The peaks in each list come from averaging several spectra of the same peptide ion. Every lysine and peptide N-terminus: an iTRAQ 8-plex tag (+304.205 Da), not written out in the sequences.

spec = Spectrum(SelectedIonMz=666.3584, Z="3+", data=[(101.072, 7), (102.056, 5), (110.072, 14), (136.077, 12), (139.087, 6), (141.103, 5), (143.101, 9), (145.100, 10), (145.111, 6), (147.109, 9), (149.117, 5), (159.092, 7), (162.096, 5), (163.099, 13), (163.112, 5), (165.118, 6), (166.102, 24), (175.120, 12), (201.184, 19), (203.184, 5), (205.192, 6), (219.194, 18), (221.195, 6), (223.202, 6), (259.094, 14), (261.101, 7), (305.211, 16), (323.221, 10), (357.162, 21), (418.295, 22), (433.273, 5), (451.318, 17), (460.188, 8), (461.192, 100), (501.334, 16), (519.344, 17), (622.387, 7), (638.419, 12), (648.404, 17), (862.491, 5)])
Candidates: {"QTLSQLENSGAFIER": "tentative"}
Fragment annotation: y1 = 175.120, b1 = 433.273, b5 = 862.491, imm. Q = 101.072, imm. E = 102.056, whole tag = 305.211

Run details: The sample was sourced from Escherichia coli. For these spectra the fragmentation method was HCD.